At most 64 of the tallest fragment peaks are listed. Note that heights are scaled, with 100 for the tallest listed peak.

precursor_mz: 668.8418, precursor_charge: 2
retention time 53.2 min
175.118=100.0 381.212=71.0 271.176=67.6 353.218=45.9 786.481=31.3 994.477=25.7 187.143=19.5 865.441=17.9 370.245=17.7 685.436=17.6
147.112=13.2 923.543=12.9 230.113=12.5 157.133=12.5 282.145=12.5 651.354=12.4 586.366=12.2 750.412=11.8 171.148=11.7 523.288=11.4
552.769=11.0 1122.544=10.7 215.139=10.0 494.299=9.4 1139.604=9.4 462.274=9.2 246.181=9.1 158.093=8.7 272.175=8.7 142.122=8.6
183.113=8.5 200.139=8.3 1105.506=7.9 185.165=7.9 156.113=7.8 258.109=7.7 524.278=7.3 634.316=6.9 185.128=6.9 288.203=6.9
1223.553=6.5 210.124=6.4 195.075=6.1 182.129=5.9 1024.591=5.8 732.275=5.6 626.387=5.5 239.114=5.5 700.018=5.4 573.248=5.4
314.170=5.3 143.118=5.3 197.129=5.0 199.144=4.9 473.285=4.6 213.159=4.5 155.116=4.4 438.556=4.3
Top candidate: ITQEDVQNYVK
Est. probability: 0.99
Elemental formula: C58H93N15O21
Calculated mass: 1335.6670 Da
Mass error: +1.5 ppm
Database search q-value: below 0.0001
From protein: Acetyltransferase component of pyruvate dehydrogenase complex (aceF, Q1LP43)
Species: Cupriavidus metallidurans
Neutral mass: 1335.669 Da
Fragment ions:
175.118=100.0 [none] 381.212=71.0 [none] 271.176=67.6 [none] 353.218=45.9 [none] 786.481=31.3 [none] 994.477=25.7 [y8] 187.143=19.5 [a2] 865.441=17.9 [y7] 370.245=17.7 [none] 685.436=17.6 [none]
147.112=13.2 [y1] 923.543=12.9 [none] 230.113=12.5 [none] 157.133=12.5 [none] 282.145=12.5 [none] 651.354=12.4 [y5] 586.366=12.2 [none] 750.412=11.8 [y6] 171.148=11.7 [none] 523.288=11.4 [y4]
552.769=11.0 [y9-H2O++] 1122.544=10.7 [y9] 215.139=10.0 [b2] 494.299=9.4 [none] 1139.604=9.4 [none] 462.274=9.2 [none] 246.181=9.1 [y2] 158.093=8.7 [none] 272.175=8.7 [none] 142.122=8.6 [none]
183.113=8.5 [none] 200.139=8.3 [none] 1105.506=7.9 [y9-NH3] 185.165=7.9 [none] 156.113=7.8 [none] 258.109=7.7 [none] 524.278=7.3 [none] 634.316=6.9 [y5-NH3] 185.128=6.9 [none] 288.203=6.9 [none]
1223.553=6.5 [none] 210.124=6.4 [none] 195.075=6.1 [none] 182.129=5.9 [none] 1024.591=5.8 [none] 732.275=5.6 [none] 626.387=5.5 [none] 239.114=5.5 [none] 700.018=5.4 [none] 573.248=5.4 [none]
314.170=5.3 [none] 143.118=5.3 [none] 197.129=5.0 [b2-H2O] 199.144=4.9 [none] 473.285=4.6 [none] 213.159=4.5 [none] 155.116=4.4 [none] 438.556=4.3 [none]

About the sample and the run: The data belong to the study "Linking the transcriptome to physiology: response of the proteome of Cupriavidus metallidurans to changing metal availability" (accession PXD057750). Sample from Cupriavidus metallidurans CH34. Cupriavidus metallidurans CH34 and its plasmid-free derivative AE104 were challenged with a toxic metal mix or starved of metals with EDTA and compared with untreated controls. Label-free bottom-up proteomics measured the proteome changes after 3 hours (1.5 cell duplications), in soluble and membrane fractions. For digestion, trypsin was used. Acquisition: HCD on Orbitrap Exploris 480.